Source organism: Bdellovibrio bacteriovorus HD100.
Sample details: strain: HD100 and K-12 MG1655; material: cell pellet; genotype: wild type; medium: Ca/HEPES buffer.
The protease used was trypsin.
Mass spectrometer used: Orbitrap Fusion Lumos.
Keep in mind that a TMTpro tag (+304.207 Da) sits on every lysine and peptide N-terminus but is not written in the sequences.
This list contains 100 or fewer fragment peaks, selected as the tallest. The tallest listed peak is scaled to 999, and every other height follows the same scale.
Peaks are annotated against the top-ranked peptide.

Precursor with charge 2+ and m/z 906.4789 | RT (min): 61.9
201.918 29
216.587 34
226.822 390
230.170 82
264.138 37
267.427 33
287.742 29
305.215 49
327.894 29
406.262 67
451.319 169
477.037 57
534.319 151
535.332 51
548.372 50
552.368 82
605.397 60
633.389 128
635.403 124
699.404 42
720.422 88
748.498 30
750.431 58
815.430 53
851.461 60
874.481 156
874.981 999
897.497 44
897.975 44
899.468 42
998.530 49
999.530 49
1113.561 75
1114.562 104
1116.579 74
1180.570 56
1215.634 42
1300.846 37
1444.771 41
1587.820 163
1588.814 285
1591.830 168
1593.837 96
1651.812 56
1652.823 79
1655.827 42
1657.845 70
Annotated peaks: y1 = 451.319, y2 = 552.368, y3 = 699.404, b1 = 406.262, b2 = 534.319, b3 = 633.389, b4 = 720.422, b5 = 851.461, b6 = 998.530, b7 = 1113.561, y3-CH4SO = 635.403, y4-CH4SO = 750.431, y5-CH4SO = 897.497, a3 = 605.397, p-CH4SO++ = 874.481, p-NH3++ = 897.975, whole tag = 305.215, b6 isotope = 999.530
Possible peptides:
- TQVSMFDM(+15.99)TK 0.99
Modifications: oxidation on M8
Calculated monoisotopic mass: 1810.9454 Da
Error: -1.2 ppm
Explained intensity: 31%
Bond coverage: 9 of 9
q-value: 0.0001
Precursor neutral mass: 1810.943 Da